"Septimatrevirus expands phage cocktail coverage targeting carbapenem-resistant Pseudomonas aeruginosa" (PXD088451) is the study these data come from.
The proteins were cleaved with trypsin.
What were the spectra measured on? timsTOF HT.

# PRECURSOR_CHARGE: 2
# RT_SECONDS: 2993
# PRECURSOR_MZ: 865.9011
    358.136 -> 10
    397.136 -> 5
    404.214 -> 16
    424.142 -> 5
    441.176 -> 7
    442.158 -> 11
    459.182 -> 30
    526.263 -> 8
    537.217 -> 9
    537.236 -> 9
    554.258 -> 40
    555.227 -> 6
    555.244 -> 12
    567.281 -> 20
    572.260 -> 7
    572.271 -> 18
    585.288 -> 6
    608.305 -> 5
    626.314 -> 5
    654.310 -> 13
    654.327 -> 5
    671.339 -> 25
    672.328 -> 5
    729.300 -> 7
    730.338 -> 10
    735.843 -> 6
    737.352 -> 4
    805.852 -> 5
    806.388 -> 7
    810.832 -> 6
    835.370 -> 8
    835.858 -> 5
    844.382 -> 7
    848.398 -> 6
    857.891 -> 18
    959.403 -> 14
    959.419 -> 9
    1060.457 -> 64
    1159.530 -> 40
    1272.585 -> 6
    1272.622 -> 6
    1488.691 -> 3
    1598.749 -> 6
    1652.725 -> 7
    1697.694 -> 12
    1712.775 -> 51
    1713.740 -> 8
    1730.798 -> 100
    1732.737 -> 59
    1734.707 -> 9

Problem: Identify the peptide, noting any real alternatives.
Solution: NQDTLVTDNYYEAGK - 0.99

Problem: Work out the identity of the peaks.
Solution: 358.136 -> b3+, 404.214 -> y4+, 441.176 -> b4-H2O+, 442.158 -> b4-NH3+, 459.182 -> b4+, 554.258 -> b5-H2O+, 555.244 -> b5-NH3+, 567.281 -> y5+, 572.271 -> b5+, 654.310 -> b6-NH3+, 671.339 -> b6+, 730.338 -> y6+, 735.843 -> y13-H2O++, 844.382 -> y7+, 959.403 -> y8+, 1060.457 -> y9+, 1159.530 -> y10+, 1272.622 -> y11+, 1488.691 -> y13+, 1598.749 -> y14-H2O+, 1730.798 -> prec+

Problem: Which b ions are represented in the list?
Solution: b3, b4, b5 and b6.

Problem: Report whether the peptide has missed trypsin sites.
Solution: The peptide contains none.